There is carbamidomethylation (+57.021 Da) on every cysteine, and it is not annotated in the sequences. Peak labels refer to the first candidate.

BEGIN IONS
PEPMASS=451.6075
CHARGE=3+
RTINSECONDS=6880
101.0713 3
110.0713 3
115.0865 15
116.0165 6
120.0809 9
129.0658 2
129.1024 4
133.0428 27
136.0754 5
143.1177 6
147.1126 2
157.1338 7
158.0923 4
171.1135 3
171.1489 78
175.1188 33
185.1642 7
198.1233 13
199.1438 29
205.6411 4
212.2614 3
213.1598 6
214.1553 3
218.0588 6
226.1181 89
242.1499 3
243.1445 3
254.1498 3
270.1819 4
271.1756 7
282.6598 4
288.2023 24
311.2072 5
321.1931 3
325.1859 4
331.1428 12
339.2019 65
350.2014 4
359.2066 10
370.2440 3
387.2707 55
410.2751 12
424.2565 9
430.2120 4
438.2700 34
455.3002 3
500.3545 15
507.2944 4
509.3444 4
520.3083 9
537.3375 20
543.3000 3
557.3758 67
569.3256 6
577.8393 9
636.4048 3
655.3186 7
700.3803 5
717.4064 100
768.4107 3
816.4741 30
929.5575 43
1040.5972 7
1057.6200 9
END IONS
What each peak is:
mz,ion
175.12,y1 +R
288.20,y2 +L
387.27,y3 +V
500.35,y4 +L
557.38,y5 +G
717.41,y6 +C
359.21,y6²⁺
816.47,y7 +V
929.56,y8 +L
1057.62,y9 +Q
577.84,y10²⁺ +P
199.14,b2 +VV
424.26,b4 +PQ
537.34,b5 +L
636.40,b6 +V
158.09,y1-NH3
271.18,y2-NH3
370.24,y3-NH3
700.38,y6-NH3
1040.60,y9-NH3
569.33,y10-NH3²⁺
520.31,b5-NH3
171.15,a2
509.34,a5
143.12,int GL-CO
171.11,int GL
185.16,int LV-CO
198.12,int PQ-CO
213.16,int LV
214.16,int QL-CO
218.06,int CG
226.12,int PQ
242.15,int QL
270.18,int GLV
325.19,int VPQ
331.14,int CGL
339.20,int PQL
430.21,int LVCG
438.27,int VPQL
655.32,int PQLVCG
101.07,Imm-Q
133.04,Imm-C(cam)
Proposed sequence: VVPQLVCGLVLR (0.99)
Formula: C61H109N17O15S | Error: -0.2 ppm | Backbone bonds with an ion: 10 of 11 | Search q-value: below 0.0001 | Neutral mass: 1351.801 Da

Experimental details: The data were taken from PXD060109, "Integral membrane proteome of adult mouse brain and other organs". Origin (species): Mus musculus. Experimental condition: genotype: wild type; material: lung; extract: integral membrane fraction (carbonate-extracted); time: adult. The digesting enzyme was trypsin.